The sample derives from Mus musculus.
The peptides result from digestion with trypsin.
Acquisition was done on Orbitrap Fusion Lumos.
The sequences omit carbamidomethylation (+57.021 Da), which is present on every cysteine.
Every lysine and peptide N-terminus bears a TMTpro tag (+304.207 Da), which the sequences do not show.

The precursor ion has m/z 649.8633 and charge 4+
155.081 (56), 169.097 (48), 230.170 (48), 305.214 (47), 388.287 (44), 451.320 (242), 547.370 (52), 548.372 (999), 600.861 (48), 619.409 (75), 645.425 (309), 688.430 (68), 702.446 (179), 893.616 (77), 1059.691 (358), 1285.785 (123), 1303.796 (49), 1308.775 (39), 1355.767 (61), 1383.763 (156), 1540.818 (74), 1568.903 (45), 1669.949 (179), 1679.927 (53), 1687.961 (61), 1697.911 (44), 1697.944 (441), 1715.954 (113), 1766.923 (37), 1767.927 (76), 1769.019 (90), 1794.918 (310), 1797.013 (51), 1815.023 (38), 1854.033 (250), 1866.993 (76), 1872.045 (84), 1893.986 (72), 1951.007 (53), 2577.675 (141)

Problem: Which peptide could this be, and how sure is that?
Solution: RKPS[+79.9663]PEPEGEVGPPK (0.99)

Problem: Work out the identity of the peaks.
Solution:
- internal-GP, 155.081
- intact tag, 305.214
- y1, 451.320
- y2, 548.372
- y3, 645.425
- y4, 702.446
- b2, 893.616
- b4-H3PO4, 1059.691
- b6-H3PO4, 1285.785
- a6, 1355.767
- b6, 1383.763
- b9-H3PO4, 1568.903
- b10-H3PO4, 1697.944
- b11-H3PO4, 1797.013
- b12-H3PO4, 1854.033

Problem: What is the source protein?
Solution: Interferon regulatory factor 2-binding protein 2 (Irf2bp2, E9Q1P8), residues 340 to 354.

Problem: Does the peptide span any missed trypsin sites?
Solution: The sequence shows 1: after R1.